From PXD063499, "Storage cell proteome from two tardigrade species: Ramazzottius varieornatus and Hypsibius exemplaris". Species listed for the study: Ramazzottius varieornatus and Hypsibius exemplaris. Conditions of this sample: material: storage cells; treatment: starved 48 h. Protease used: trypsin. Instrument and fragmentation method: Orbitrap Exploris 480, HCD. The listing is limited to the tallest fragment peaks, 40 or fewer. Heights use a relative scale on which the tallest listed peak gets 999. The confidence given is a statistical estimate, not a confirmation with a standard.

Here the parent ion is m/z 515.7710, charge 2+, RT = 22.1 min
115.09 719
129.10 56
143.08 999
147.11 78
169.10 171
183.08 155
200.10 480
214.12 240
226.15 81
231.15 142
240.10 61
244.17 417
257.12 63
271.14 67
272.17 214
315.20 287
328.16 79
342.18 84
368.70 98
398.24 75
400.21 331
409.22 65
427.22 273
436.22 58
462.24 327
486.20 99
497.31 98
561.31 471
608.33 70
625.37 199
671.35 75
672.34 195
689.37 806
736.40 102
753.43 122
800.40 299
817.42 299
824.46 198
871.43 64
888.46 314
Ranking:
1) AAAQQVM(+15.99)APK (prob. 99%)
Mods: oxidation on M7
Formula: C43H75N13O14S
Intensity explained: 82%
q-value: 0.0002
Protein match: Uncharacterized protein (RvY_05747-1, A0A1D1UZ42)
Residues: 157-166
Measured neutral mass: 1029.527 Da
Residues the ladder does not order: none
Labelled peaks: 115.09 = a2, 129.10 = y1-18, 143.08 = b2, 147.11 = y1, 169.10 = int AP, 200.10 = int AQ, 214.12 = b3, 226.15 = y2-18, 244.17 = y2, 257.12 = int QQ, 271.14 = int AAQ, 315.20 = y3, 328.16 = int AQQ, 342.18 = b4, 398.24 = y4-64, 409.22 = y7^2, 436.22 = y8-17^2, 462.24 = y4, 497.31 = y5-64, 561.31 = y5, 625.37 = y6-64, 672.34 = y6-17, 689.37 = y6, 753.43 = y7-64, 800.40 = y7-17, 817.42 = y7, 824.46 = y8-64, 871.43 = y8-17, 888.46 = y8